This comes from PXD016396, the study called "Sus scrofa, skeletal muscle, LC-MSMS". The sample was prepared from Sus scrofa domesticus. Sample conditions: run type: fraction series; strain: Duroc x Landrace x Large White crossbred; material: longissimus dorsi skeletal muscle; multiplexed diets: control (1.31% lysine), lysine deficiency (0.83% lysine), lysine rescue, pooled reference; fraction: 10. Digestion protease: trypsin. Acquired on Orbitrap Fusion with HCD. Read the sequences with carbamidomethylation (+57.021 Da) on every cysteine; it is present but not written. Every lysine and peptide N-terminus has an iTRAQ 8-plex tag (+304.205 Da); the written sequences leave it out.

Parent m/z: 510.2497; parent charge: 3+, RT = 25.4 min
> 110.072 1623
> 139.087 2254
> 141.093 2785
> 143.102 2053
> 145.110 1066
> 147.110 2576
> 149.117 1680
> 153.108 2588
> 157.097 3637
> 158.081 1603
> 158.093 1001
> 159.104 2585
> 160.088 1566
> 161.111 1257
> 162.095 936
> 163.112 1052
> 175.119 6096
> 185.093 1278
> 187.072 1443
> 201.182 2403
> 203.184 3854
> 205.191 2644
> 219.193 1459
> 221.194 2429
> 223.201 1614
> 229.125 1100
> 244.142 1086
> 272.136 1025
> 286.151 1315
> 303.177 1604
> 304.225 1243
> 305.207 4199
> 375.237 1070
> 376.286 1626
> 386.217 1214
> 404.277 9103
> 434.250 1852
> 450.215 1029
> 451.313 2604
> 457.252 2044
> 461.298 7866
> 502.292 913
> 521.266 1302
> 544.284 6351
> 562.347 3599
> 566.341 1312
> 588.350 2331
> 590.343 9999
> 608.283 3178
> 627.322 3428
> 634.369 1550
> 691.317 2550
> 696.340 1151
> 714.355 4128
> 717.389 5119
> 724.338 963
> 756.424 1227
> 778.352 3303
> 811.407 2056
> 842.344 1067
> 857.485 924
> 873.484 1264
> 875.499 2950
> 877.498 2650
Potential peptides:
1. VGEPSM[+15.9949]SAM[+15.9949]QR: 99%
Modified residues: oxidation on M6 and oxidation on M9
Elemental formula: C54[13C]7H105N18[15N]O22S2
Monoisotopic mass: 1527.7328 Da
Mass error: -3.6 ppm
Intensity explained: 41%
Bond coverage: 8 of 10
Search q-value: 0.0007
Observed mass: 1527.727 Da
Residues the ladder does not order: S5-M6, S7-A8
Peak identities: y1-17 158.093; y1 175.119; y2-17 286.151; y2 303.177; a1 376.286; y3-64 386.217; b1 404.277; y3 450.215; y4-64 457.252; b2 461.298; y5-64 544.284; a3 562.347; b3 590.343; y5 608.283; y6-64 691.317; b5-18 756.424; y7-64 778.352; y7 842.344